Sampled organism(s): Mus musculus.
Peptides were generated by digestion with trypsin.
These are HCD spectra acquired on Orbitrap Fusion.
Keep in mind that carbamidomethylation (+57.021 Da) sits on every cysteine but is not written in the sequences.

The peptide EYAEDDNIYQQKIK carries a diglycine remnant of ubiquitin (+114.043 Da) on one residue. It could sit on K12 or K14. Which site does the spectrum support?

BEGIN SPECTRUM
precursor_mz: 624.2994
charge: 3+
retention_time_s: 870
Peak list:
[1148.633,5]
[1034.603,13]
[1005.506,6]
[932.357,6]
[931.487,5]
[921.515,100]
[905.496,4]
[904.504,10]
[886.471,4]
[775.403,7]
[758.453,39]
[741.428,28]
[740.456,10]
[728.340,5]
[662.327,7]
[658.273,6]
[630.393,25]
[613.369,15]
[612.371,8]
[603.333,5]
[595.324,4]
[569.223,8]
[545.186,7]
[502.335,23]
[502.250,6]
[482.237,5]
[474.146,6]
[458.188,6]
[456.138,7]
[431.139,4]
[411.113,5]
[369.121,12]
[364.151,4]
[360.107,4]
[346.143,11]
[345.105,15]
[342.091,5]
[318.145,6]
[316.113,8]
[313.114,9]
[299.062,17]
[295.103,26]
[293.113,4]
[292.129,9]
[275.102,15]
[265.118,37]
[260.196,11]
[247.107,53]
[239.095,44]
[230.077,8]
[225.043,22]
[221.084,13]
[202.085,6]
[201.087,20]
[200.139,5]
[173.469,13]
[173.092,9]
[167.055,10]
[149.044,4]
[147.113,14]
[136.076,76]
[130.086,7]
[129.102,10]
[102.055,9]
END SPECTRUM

K12 is the modified position, so the peptide reads EYAEDDNIYQQK(gg)IK. The modification must be on K12, not on K14, to fit y1+ at 147.113 and y2+ at 260.196.

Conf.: secure, 99%
Peaks accounted for: 102.06 [a1+], 129.10 [y1-H2O+], 130.09 [y1-NH3+], 136.08 [Y immonium], 147.11 [y1+], 173.09 [internal-AE-CO], 201.09 [internal-AE], 230.08 [internal-DN], 260.20 [y2+], 265.12 [a2+], 275.10 [b2-H2O+], 292.13 [internal-YQ], 293.11 [b2+], 316.11 [internal-AED], 345.11 [internal-DDN], 346.14 [b3-H2O+], 364.15 [b3+], 431.14 [internal-AEDD], 458.19 [internal-DDNI], 474.15 [internal-EDDN], 502.34 [y3+], 613.37 [y4-NH3+], 630.39 [y4+], 662.33 [internal-YQQK(gg)], 741.43 [y5-NH3+], 758.45 [y5+], 921.52 [y6+], 932.36 [b8-H2O+], 1034.60 [y7+], 1148.63 [y8+]